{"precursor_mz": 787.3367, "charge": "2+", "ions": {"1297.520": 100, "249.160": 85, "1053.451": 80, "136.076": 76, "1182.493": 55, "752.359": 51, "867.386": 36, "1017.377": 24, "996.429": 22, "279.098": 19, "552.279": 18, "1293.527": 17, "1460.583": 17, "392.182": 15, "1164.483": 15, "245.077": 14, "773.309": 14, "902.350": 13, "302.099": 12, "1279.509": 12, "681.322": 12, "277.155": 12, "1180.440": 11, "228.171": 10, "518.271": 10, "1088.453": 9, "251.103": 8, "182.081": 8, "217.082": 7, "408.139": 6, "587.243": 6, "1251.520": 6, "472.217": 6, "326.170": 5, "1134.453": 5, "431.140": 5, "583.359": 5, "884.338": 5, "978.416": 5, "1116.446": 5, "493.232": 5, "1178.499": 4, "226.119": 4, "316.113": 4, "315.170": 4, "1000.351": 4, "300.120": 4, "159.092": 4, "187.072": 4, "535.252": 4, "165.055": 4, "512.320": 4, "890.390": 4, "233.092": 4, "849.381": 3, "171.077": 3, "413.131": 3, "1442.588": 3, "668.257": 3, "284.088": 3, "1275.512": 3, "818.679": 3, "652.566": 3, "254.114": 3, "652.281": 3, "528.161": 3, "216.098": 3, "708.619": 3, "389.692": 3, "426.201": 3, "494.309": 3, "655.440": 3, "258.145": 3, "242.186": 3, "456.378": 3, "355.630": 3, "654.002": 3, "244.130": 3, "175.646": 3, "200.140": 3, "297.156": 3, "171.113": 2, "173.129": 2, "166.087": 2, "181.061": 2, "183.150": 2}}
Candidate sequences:
1. LYDEGEDAERDVY, probability 0.99
Theoretical neutral mass: 1572.6580 Da; Precursor mass error: +0.5 ppm; Protein match: Heat shock protein 110 (hsp-110, Q05036); Protein's organism: Caenorhabditis elegans; Precursor neutral mass: 1572.659 Da; Order not fixed by the main ion series: none
Peak annotations: {"182.081": "y1", "552.279": "y4", "681.322": "y5", "752.359": "y6", "867.386": "y7", "996.429": "y8", "1053.451": "y9", "1182.493": "y10", "1297.520": "y11", "1460.583": "y12", "277.155": "b2", "392.182": "b3", "1178.499": "b10", "1293.527": "b11", "535.252": "y4-NH3", "849.381": "y7-H2O", "978.416": "y8-H2O", "1164.483": "y10-H2O", "1279.509": "y11-H2O", "1275.512": "b11-H2O", "249.160": "a2", "187.072": "int. EG", "217.082": "int. DE-CO", "245.077": "int. DE", "251.103": "int. YD-CO", "279.098": "int. YD", "284.088": "int. DEG-H2O", "302.099": "int. DEG", "316.113": "int. EGE", "408.139": "int. YDE", "431.140": "int. DEGE", "472.217": "int. DAER", "136.076": "imm(Y)"}

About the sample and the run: Sample source (organism): Caenorhabditis elegans. Recorded for this sample: strain: syp-4::ha(ie29); gfp::cosa-1(meIs8); genotype: HA-tagged SYP-4, GFP-tagged COSA-1; material: meiotic nuclei from germline; time: young adult (48 hours after L1); medium: peptone-enriched nematode growth medium with E. coli OP50; treatment: bait: anti-HA antibody (SYP-4::HA); extract: anti-HA immunoprecipitation, in-gel digestion. Proteins were cut into peptides with chymotrypsin.